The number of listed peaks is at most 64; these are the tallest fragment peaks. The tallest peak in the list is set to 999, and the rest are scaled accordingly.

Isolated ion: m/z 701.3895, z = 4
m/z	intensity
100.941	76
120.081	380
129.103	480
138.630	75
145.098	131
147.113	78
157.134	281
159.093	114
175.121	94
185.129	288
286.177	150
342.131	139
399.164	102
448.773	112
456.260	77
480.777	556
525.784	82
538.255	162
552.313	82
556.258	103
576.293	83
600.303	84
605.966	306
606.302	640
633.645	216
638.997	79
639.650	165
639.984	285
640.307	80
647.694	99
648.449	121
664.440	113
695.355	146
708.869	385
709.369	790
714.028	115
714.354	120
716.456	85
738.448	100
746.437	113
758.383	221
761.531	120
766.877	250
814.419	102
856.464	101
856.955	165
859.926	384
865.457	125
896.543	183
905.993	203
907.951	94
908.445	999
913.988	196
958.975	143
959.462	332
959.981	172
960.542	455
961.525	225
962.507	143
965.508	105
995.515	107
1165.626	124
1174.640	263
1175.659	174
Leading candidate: AKGYIDKGELVPDEITIPM[+15.9949]ILETLK (90%)
Formula: C127H212N28O40S
Calculated monoisotopic mass: 2801.5136 Da
Precursor neutral mass: 2801.529 Da
Order not fixed by the main ion series: A1-E9, L10-V11, P12-E14, I15-T16, P18-M19, I20-L24
Labelled peaks: 480.777 y8^2+; 129.103 y1-18; 960.542 y8; 1174.640 b11; 961.525 b18-18^2+; 758.383 b14^2+; 896.543 y8-64; 856.955 b16-17^2+; 962.507 b9; 865.457 b16^2+; 448.773 y8-64^2+; 856.464 b16-18^2+; 716.456 y6; 147.113 y1

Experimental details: Experimental condition: material: cells; genotype: wild type; treatment: electron donor: ethanol; dose: 20 mM; medium: sulfate basal medium with cobalt and vitamin B12; time: mid-exponential phase. Peptides were produced with trypsin as the protease. How were the spectra acquired? On Orbitrap Exploris 480, using HCD.